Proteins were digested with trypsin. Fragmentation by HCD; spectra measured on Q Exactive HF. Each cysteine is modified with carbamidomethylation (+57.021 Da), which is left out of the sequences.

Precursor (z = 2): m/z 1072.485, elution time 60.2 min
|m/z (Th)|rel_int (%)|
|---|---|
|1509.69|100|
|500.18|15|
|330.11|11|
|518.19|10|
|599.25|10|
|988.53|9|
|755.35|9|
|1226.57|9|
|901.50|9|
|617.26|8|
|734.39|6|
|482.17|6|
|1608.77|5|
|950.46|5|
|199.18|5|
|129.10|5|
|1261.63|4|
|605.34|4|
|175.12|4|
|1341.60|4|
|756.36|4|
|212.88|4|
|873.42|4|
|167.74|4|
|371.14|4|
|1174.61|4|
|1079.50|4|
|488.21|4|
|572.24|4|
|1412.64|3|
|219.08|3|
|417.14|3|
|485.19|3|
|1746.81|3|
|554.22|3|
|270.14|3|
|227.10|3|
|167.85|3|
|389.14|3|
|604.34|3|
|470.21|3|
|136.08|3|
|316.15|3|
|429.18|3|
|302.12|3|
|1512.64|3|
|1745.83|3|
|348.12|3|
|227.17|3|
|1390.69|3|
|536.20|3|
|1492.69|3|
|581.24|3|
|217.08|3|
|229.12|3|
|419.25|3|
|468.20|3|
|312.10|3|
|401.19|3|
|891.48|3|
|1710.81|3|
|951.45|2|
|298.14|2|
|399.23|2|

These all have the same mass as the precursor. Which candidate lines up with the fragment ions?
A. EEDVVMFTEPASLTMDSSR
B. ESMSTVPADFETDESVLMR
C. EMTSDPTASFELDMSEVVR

The answer is B, ESMSTVPADFETDESVLMR. In terms of matched b and y ions, the counts are 1 for A, 15 for B and 1 for C.

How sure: secure
Peak identities:
175.12  y1
217.08  b2
219.08  int(SM)
298.14  int(ESV-H2O)
316.15  int(ESV)
330.11  b3-H2O
348.12  b3
417.14  b4-H2O
419.25  y3
518.19  b5-H2O
536.20  b5
605.34  y5
617.26  b6-H2O
734.39  y6
755.35  y13 2+
950.46  y8
1079.50  y9
1226.57  y10
1341.60  y11
1412.64  y12
1509.69  y13
1608.77  y14
Probable co-eluting peptide: ILGDPEEESWSPSLTNLEK/2 at m/z 1072.53, with b2 227.17, b4 399.23, y8 901.50, y9 988.53, y10 1174.61, y11 1261.63, y12 1390.69, y15 1745.83